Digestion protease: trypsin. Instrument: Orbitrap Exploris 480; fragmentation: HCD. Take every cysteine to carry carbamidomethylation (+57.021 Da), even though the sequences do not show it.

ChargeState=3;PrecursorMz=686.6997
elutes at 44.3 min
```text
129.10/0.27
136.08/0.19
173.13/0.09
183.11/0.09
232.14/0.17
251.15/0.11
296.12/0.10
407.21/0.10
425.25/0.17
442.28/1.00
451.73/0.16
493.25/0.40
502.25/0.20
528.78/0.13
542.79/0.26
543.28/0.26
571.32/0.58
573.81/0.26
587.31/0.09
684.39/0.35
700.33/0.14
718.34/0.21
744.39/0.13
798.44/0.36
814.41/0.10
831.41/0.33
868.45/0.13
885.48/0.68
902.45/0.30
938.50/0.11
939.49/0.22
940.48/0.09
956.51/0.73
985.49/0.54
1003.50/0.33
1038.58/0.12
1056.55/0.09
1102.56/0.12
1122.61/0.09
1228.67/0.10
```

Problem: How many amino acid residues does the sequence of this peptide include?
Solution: Residues: 20.

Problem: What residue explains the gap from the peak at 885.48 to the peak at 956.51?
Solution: The gap comes to 71.03. The residue that fits is alanine (A), residue mass 71.04.

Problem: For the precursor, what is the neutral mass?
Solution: Result 2057.077 Da; calc: (m/z − 1.00728) × 3.

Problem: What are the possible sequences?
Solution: KSANDTTLATVASNLEPIGR
Confidence: 99%

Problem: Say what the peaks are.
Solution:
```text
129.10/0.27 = unknown
136.08/0.19 = unknown
173.13/0.09 = unknown
183.11/0.09 = unknown
232.14/0.17 = y2+
251.15/0.11 = unknown
296.12/0.10 = unknown
407.21/0.10 = b8-H2O++
425.25/0.17 = y4-NH3+
442.28/1.00 = y4+
451.73/0.16 = b9++
493.25/0.40 = b10-H2O++
502.25/0.20 = b10++
528.78/0.13 = unknown
542.79/0.26 = b11-H2O++
543.28/0.26 = b11-NH3++
571.32/0.58 = y5+
573.81/0.26 = unknown
587.31/0.09 = b12++
684.39/0.35 = y6+
700.33/0.14 = b7-H2O+
718.34/0.21 = b7+
744.39/0.13 = b15++
798.44/0.36 = y7+
814.41/0.10 = unknown
831.41/0.33 = b8+
868.45/0.13 = y8-NH3+
885.48/0.68 = y8+
902.45/0.30 = b9+
938.50/0.11 = y9-H2O+
939.49/0.22 = y9-NH3+
940.48/0.09 = unknown
956.51/0.73 = y9+
985.49/0.54 = b10-H2O+
1003.50/0.33 = b10+
1038.58/0.12 = unknown
1056.55/0.09 = unknown
1102.56/0.12 = b11+
1122.61/0.09 = unknown
1228.67/0.10 = unknown
```

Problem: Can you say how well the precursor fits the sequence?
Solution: With a calculated m/z of 686.6990, the error comes to +1.0 ppm.

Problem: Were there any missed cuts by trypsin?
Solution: Yes: after K1 (1 in all).

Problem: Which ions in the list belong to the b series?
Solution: b7, b8, b9, b10, b11, b12 and b15.

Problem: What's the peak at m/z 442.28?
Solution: m/z 442.28 corresponds to y4+, i.e. the last 4 residues (PIGR), charge 1+.